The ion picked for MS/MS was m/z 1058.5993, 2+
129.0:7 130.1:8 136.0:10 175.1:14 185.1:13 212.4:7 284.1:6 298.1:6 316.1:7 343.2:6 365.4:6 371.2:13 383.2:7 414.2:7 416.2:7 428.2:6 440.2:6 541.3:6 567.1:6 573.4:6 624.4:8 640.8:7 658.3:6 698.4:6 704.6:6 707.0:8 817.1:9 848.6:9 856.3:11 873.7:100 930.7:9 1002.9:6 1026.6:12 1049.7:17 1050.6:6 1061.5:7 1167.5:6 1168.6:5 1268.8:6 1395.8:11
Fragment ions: 873.7 y16^2+, 1049.7 precursor-18^2+, 175.1 y1, 185.1 b2, 371.2 b4, 1395.8 y13-17, 136.0 immonium Y, 848.6 y8, 817.1 y15^2+, 707.0 y13^2+, 704.6 b7, 343.2 a4, 541.3 b6, 1268.8 b12, 658.3 y12^2+
Possible identities:
1. IAADIGYPVLVRPSYVLGGR (90%)
Mods: none
Formula: C98H158N26O26
Theoretical neutral mass: 2115.1841 Da
Share of listed intensity explained: 57%
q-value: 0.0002
Protein match: Carbamoyl phosphate synthase large chain (carB, A0QWS5)
Organism: Mycolicibacterium smegmatis

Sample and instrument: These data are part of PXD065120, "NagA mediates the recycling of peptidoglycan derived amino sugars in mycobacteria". Organism: Mycolicibacterium smegmatis. Proteins were subjected to digestion with trypsin. For these measurements the instrument was Orbitrap Fusion. Fragments were measured at unit resolution, so match them within 0.5 m/z.